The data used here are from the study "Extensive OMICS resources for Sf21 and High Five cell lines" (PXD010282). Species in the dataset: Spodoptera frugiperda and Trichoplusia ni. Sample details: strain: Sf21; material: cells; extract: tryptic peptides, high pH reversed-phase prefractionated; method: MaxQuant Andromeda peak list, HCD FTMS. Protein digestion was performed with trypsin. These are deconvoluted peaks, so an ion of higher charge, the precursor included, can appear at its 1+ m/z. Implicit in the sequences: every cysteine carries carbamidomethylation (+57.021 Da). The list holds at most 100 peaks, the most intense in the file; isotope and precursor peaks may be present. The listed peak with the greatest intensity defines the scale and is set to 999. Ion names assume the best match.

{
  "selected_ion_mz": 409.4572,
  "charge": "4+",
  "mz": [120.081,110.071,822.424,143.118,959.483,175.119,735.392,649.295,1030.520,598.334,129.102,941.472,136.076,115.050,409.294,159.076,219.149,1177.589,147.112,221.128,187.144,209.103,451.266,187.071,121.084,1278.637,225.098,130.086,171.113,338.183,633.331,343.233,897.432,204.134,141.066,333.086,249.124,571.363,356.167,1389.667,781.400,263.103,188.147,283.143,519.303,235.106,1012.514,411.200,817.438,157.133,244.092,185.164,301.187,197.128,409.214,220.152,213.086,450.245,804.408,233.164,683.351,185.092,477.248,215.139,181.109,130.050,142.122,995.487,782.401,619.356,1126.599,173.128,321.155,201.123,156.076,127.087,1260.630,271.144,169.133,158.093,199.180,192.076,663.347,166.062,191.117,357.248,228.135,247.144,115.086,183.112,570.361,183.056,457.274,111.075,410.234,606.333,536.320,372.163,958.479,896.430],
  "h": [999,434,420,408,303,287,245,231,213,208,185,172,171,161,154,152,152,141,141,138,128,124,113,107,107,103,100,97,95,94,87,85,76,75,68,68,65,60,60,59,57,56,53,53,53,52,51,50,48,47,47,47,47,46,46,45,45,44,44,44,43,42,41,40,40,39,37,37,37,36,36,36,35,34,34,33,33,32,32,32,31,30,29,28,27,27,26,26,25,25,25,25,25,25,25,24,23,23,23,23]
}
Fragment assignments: 175.119: y1+ +R | 338.183: y2+ +Y | 451.266: y3+ +L | 598.334: y4+ +F | 735.392: y5+ +H | 822.424: y6+ +S | 959.483: y7+ +H | 1030.520: y8+ +A | 1177.589: y9+ +F | 1278.637: y10+ +T | 171.113: b2+ +IG | 228.135: b3+ +G | 158.093: y1-NH3+ | 321.155: y2-NH3+ | 804.408: y6-H2O+ | 941.472: y7-H2O+ | 1012.514: y8-H2O+ | 1260.630: y10-H2O+ | 1389.667: y11-H2O+ | 143.118: a2+ | 115.050: int. GG | 159.076: int. GE-CO | 181.109: int. AH-CO | 187.071: int. GE | 209.103: int. AH | 221.128: int. TF-CO | 225.098: int. HS | 244.092: int. GGE | 249.124: int. TF | 110.071: immonium H | 120.081: immonium F | 136.076: immonium Y | 111.075: immonium H 13C | 121.084: immonium F 13C
Assignment: IGGETFAHSHFLYR
Estimated probability: 99%
Modifications: none
Elemental formula: C76H107N21O20
Monoisotopic mass: 1633.8001 Da
Explained intensity: 62%
Cleavages seen: 12 of 13
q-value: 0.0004
Order taken from the database: I1-G2